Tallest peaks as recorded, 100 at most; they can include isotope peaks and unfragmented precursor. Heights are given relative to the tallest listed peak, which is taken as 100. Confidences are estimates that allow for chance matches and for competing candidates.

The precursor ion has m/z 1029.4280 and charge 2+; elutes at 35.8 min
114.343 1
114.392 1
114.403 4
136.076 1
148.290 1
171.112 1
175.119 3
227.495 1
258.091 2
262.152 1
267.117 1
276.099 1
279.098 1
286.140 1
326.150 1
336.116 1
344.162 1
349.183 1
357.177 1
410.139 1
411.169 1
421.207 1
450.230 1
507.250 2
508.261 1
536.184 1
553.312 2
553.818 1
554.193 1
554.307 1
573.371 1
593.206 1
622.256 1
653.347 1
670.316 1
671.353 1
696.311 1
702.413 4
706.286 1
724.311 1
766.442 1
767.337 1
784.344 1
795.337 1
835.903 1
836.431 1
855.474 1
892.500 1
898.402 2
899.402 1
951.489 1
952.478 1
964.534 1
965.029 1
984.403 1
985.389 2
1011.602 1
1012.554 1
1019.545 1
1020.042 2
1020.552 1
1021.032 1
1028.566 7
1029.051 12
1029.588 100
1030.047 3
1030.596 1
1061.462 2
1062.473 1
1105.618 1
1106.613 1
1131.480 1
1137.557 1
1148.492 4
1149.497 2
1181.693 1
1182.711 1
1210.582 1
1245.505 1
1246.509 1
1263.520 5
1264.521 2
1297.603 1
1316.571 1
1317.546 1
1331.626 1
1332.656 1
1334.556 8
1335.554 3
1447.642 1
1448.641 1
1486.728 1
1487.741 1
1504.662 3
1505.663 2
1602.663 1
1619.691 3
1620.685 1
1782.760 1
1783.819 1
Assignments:
  175.119 y1
  262.152 y2
  349.183 y3
  450.230 y4
  507.250 y5
  670.316 y6
  898.402 y8
  1061.462 y9
  1148.492 y10
  1263.520 y11
  1334.556 y12
  1447.642 y13
  1504.662 y14
  1619.691 y15
  1782.760 y16
  276.099 b3
  554.193 b5
  795.337 b8
  767.337 y7-NH3
  1131.480 y10-NH3
  1245.505 y11-H2O
  1246.509 y11-NH3
  1317.546 y12-NH3
  1602.663 y15-NH3
  258.091 b3-H2O
  536.184 b5-H2O
  593.206 b6-H2O
  706.286 b7-H2O
  171.112 int(GL)
  279.098 int(YD)
  286.140 int(DGL)
  336.116 int(YDG)
  357.177 int(DGLA)
  410.139 int(MYD)
  136.076 imm(Y)
  899.402 y8 13C
  1062.473 y9 13C
  1149.497 y10 13C
  1264.521 y11 13C
  1335.554 y12 13C
  1448.641 y13 13C
  1505.663 y14 13C
  1620.685 y15 13C
Best hit: GSMYDGLADSYNNYGTSSR (very high)
Modifications: none
Molecular formula: C85H124N24O34S
Monoisotopic mass: 2056.8432 Da
Intensity explained: 26%
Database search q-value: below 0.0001
Source protein: Plakophilin-1 (PKP1, Q28161)
Residues: 68-86
Organism: Bos taurus
Neutral mass: 2056.841 Da
Residues the ladder does not order: G1-M3

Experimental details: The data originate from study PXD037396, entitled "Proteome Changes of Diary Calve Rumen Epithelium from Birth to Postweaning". The sample was taken from Bos taurus. Sample conditions: strain: Holstein; material: rumen epithelium. The protein sample was treated with trypsin for digestion. Acquisition: HCD on Q Exactive HF.